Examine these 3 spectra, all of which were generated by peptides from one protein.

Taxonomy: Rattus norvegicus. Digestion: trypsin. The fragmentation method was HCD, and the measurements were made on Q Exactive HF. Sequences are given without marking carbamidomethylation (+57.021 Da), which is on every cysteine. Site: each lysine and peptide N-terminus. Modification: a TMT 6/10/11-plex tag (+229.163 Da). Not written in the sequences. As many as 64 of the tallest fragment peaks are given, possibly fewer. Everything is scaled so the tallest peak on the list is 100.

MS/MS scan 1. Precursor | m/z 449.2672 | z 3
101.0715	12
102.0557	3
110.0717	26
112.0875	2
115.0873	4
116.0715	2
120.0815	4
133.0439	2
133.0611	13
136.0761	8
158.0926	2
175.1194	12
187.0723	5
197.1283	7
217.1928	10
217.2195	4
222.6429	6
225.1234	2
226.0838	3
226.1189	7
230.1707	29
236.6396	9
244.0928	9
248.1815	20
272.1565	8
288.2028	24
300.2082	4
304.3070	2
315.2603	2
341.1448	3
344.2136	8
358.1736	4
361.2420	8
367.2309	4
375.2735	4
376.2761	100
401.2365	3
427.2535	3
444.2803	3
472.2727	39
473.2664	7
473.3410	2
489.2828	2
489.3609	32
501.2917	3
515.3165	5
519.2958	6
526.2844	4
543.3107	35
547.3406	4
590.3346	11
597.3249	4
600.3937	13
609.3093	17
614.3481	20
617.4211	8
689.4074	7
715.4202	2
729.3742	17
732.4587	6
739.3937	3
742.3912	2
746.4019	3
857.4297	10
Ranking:
- NQAADQIK (confidence 99%)
Matched peaks:
101.0715	12	imm Q
102.0557	3	?
110.0717	26	?
112.0875	2	?
115.0873	4	?
116.0715	2	?
120.0815	4	?
133.0439	2	?
133.0611	13	?
136.0761	8	?
158.0926	2	?
175.1194	12	?
187.0723	5	AD internal
197.1283	7	?
217.1928	10	?
217.2195	4	?
222.6429	6	?
225.1234	2	?
226.0838	3	?
226.1189	7	?
230.1707	29	cleaved tag
236.6396	9	?
244.0928	9	DQ internal
248.1815	20	?
272.1565	8	?
288.2028	24	?
300.2082	4	?
304.3070	2	?
315.2603	2	?
341.1448	3	?
344.2136	8	b1
358.1736	4	?
361.2420	8	?
367.2309	4	?
375.2735	4	?
376.2761	100	y1
401.2365	3	?
427.2535	3	?
444.2803	3	a2
472.2727	39	b2
473.2664	7	?
473.3410	2	?
489.2828	2	?
489.3609	32	y2
501.2917	3	?
515.3165	5	a3
519.2958	6	?
526.2844	4	b3-NH3
543.3107	35	b3
547.3406	4	?
590.3346	11	?
597.3249	4	b4-NH3
600.3937	13	y3-NH3
609.3093	17	?
614.3481	20	b4
617.4211	8	y3
689.4074	7	?
715.4202	2	y4-NH3
729.3742	17	b5
732.4587	6	?
739.3937	3	?
742.3912	2	?
746.4019	3	?
857.4297	10	b6

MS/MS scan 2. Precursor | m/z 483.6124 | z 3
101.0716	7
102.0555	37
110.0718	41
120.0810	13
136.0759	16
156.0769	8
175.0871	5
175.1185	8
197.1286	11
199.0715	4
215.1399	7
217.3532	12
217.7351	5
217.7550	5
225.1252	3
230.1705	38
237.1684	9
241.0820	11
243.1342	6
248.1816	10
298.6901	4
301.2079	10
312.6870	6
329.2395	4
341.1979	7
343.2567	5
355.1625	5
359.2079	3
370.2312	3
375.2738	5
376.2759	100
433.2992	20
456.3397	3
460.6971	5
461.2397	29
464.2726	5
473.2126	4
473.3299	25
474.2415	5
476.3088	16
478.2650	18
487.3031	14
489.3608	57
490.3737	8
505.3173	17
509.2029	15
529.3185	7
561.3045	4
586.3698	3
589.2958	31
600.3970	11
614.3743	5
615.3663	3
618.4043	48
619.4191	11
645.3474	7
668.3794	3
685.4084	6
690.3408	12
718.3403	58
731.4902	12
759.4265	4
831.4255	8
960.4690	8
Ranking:
- ACQELELK (confidence 99%)
Matched peaks:
101.0716	7	imm Q
102.0555	37	imm E
110.0718	41	?
120.0810	13	?
136.0759	16	?
156.0769	8	?
175.0871	5	?
175.1185	8	?
197.1286	11	?
199.0715	4	?
215.1399	7	EL-CO internal
217.3532	12	?
217.7351	5	?
217.7550	5	?
225.1252	3	EL-H2O internal
230.1705	38	cleaved tag
237.1684	9	?
241.0820	11	?
243.1342	6	EL internal
248.1816	10	?
298.6901	4	?
301.2079	10	b1
312.6870	6	?
329.2395	4	?
341.1979	7	?
343.2567	5	?
355.1625	5	?
359.2079	3	?
370.2312	3	?
375.2738	5	?
376.2759	100	y1
433.2992	20	?
456.3397	3	?
460.6971	5	?
461.2397	29	b2
464.2726	5	?
473.2126	4	?
473.3299	25	?
474.2415	5	?
476.3088	16	?
478.2650	18	?
487.3031	14	?
489.3608	57	y2
490.3737	8	?
505.3173	17	?
509.2029	15	?
529.3185	7	?
561.3045	4	a3
586.3698	3	?
589.2958	31	b3
600.3970	11	y3-H2O
614.3743	5	?
615.3663	3	?
618.4043	48	y3
619.4191	11	?
645.3474	7	?
668.3794	3	?
685.4084	6	?
690.3408	12	?
718.3403	58	b4
731.4902	12	y4
759.4265	4	?
831.4255	8	b5
960.4690	8	b6

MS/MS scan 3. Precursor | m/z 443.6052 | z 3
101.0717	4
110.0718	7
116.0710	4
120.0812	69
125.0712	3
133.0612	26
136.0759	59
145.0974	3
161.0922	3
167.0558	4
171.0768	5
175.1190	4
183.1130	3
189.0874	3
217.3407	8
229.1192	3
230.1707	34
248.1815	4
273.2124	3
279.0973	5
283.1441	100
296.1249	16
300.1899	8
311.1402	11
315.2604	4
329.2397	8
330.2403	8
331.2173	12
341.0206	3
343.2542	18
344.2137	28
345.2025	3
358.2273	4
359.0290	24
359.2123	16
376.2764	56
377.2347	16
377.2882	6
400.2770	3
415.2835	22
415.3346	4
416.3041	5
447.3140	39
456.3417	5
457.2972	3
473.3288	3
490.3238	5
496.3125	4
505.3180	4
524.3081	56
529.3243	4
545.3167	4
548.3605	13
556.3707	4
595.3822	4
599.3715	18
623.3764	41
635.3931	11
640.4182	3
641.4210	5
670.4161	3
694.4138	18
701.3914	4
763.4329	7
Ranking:
- FFVASTAK (confidence 99%)
Matched peaks:
101.0717	4	?
110.0718	7	?
116.0710	4	?
120.0812	69	imm F
125.0712	3	?
133.0612	26	?
136.0759	59	?
145.0974	3	?
161.0922	3	?
167.0558	4	?
171.0768	5	?
175.1190	4	?
183.1130	3	?
189.0874	3	?
217.3407	8	?
229.1192	3	?
230.1707	34	cleaved tag
248.1815	4	?
273.2124	3	?
279.0973	5	?
283.1441	100	?
296.1249	16	?
300.1899	8	?
311.1402	11	?
315.2604	4	?
329.2397	8	?
330.2403	8	?
331.2173	12	?
341.0206	3	?
343.2542	18	?
344.2137	28	?
345.2025	3	y5-NH3²⁺
358.2273	4	?
359.0290	24	?
359.2123	16	?
376.2764	56	y1
377.2347	16	?
377.2882	6	?
400.2770	3	?
415.2835	22	?
415.3346	4	?
416.3041	5	?
447.3140	39	y2
456.3417	5	?
457.2972	3	?
473.3288	3	?
490.3238	5	?
496.3125	4	a2
505.3180	4	?
524.3081	56	b2
529.3243	4	?
545.3167	4	?
548.3605	13	y3
556.3707	4	?
595.3822	4	a3
599.3715	18	?
623.3764	41	b3
635.3931	11	y4
640.4182	3	?
641.4210	5	?
670.4161	3	?
694.4138	18	b4
701.3914	4	?
763.4329	7	b5-H2O

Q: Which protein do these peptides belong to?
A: Succinate--CoA ligase [GDP-forming] subunit beta, mitochondrial (Suclg2, A0A8I6AHY6).

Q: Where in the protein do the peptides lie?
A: FFVASTAK (69-76), NQAADQIK (229-236), ACQELELK (389-396).

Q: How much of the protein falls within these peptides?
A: 24 of 442 residues; coverage 5%.